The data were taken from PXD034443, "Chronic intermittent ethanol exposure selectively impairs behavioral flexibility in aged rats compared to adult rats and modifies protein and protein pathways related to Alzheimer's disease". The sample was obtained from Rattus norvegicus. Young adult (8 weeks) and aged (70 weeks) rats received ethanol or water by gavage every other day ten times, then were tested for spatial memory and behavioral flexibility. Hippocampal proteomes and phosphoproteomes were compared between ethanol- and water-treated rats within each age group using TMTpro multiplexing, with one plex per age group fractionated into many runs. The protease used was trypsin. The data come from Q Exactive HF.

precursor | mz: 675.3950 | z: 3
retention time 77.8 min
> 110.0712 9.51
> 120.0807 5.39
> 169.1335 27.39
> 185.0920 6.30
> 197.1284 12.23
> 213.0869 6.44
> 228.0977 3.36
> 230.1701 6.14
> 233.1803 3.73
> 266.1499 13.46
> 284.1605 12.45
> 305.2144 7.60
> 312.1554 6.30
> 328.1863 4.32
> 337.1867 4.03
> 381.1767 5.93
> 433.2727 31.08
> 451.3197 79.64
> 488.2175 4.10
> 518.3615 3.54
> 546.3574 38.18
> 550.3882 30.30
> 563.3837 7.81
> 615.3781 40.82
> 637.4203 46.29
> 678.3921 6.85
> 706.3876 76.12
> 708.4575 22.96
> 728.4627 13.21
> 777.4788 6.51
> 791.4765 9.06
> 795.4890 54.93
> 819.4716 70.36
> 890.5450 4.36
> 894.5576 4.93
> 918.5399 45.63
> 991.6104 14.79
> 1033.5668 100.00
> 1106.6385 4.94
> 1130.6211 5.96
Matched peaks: y1+ (451.3197); y2+ (550.3882); y3+ (637.4203); y4+ (708.4575); y5+ (795.4890); y6+ (894.5576); y7+ (991.6104); y8+ (1106.6385); b1+ (433.2727); b2+ (546.3574); b3+ (706.3876); b4+ (819.4716); b5+ (918.5399); b6+ (1033.5668); b7+ (1130.6211); y5-H2O+ (777.4788); a2+ (518.3615); a3+ (678.3921); a4+ (791.4765); a5+ (890.5450); internal PV-CO (169.1335); internal DP-CO (185.0920); internal PV (197.1284); internal DP (213.0869); internal PVS-H2O (266.1499); internal PVS (284.1605); internal VDP (312.1554); internal LVD (328.1863); internal C(+57.02)LVD (488.2175); intact tag (305.2144)
Peptide candidates:
1. (+304.21)-QIC(+57.02)LVDPVSASVK(+304.21): secure
PTMs: a TMTpro tag on the N-terminus, carbamidomethylation on C3 and a TMTpro tag on K13
Molecular formula: C77[13C]14H156N18[15N]4O26S
Bonds covered: 12 of 12
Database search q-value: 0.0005
Precursor neutral mass: 2023.163 Da